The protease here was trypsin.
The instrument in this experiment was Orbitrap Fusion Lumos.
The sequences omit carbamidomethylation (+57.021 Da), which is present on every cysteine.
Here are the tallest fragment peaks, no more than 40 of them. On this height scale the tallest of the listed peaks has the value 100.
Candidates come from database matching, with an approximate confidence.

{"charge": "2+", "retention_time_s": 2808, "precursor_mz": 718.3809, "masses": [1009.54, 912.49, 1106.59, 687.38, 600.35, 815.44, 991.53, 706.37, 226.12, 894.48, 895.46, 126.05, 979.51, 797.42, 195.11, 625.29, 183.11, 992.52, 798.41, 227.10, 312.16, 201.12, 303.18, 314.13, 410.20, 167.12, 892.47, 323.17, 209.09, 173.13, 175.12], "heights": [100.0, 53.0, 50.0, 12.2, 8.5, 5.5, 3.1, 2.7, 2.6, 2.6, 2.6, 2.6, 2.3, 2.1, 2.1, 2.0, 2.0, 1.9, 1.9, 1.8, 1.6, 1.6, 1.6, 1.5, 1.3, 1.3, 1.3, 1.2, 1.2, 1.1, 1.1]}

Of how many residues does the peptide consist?
14 amino acid residues.

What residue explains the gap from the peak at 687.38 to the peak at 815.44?
The match is glutamine (Q): gap 128.06, residue mass 128.06.

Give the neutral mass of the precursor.
1434.747 Da = 2 × (m/z − 1.00728).

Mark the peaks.
175.12 (y1 +R), 303.18 (y3 +AG), 600.35 (y6 +PTV), 687.38 (y7 +S), 815.44 (y8 +Q), 912.49 (y9 +P), 1009.54 (y10 +P), 1106.59 (y11 +P), 201.12 (b2 +LS), 798.41 (y8-NH3), 894.48 (y9-H2O), 895.46 (y9-NH3), 991.53 (y10-H2O), 992.52 (y10-NH3), 183.11 (b2-H2O), 312.16 (b3-H2O), 173.13 (a2), 167.12 (internal-PP-CO), 195.11 (internal-PP), 209.09 (internal-EP-H2O), 226.12 (internal-PQ), 227.10 (internal-EP), 314.13 (internal-SEP), 323.17 (internal-PPQ), 410.20 (internal-PPQS)

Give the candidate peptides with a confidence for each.
LSEPPPQSPTVAGR
Estimated confidence: secure

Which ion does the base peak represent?
It is y10 at m/z 1009.54: the last 10 residues (PPQSPTVAGR), charge 1+.